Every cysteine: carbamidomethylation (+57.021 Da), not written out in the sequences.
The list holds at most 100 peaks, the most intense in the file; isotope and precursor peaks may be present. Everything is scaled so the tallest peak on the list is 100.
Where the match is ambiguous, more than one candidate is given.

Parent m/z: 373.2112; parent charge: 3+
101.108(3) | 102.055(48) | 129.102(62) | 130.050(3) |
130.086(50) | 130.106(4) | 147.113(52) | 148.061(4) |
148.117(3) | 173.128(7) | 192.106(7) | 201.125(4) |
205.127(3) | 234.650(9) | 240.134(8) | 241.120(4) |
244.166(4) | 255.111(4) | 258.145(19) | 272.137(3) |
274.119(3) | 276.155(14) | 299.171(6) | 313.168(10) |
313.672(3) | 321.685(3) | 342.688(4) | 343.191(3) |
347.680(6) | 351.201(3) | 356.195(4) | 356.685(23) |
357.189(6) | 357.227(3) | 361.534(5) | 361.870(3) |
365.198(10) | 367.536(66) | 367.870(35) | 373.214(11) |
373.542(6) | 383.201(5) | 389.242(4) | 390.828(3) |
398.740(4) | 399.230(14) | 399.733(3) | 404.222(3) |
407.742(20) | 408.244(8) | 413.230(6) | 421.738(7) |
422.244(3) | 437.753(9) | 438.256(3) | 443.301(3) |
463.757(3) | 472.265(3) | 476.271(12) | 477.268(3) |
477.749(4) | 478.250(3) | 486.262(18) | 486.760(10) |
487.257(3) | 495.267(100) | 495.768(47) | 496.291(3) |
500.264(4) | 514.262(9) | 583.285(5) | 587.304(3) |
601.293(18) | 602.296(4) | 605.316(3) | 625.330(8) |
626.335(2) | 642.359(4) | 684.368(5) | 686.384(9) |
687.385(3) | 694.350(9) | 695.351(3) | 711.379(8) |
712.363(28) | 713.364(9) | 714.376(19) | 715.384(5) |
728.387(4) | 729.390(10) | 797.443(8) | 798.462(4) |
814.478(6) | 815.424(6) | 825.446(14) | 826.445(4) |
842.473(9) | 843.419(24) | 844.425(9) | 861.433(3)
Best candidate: KDRIESLEK [0.99]
Chemical formula: C47H84N14O17
Precursor mass error: -1.9 ppm
Matched intensity: 73%
Source protein: Cell division cycle 5-like protein (CDC5L, Q99459)
Protein positions: 686-694
Precursor neutral mass: 1116.612 Da
Peak identities:
147.113  y1
276.155  y2
389.242  y3
476.271  y4
605.316  y5
437.753  y7++
495.267  y8++
642.359  b5
321.685  b5++
729.390  b6
365.198  b6++
842.473  b7
421.738  b7++
486.262  b8++
129.102  y1-H2O
130.086  y1-NH3
258.145  y2-H2O
587.304  y5-H2O
383.201  b3-NH3
192.106  b3-NH3++
496.291  b4-NH3
625.330  b5-NH3
313.168  b5-NH3++
711.379  b6-H2O
712.363  b6-NH3
356.195  b6-H2O++
356.685  b6-NH3++
825.446  b7-NH3
413.230  b7-NH3++
477.749  b8-NH3++
101.108  a1
814.478  a7
367.536  parent-NH3+++
373.214  parent+++
173.128  SL-CO internal
201.125  SL internal
272.137  DR internal
514.262  DRIE internal
102.055  E immonium
130.106  y1-H2O 13C
148.117  y1 13C
313.672  b5-NH3++ 13C
357.189  b6-NH3++ 13C
367.870  parent-NH3+++ 13C
438.256  y7++ 13C
478.250  b8-NH3++ 13C
486.760  b8++ 13C
487.257  b8++ 13C2
495.768  y8++ 13C
626.335  b5-NH3 13C
713.364  b6-NH3 13C
826.445  b7-NH3 13C

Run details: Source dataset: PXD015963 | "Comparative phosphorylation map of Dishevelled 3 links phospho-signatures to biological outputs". The sample derives from Homo sapiens. Proteins were subjected to digestion with trypsin. Recorded with HCD fragmentation (instrument: LTQ Orbitrap Elite).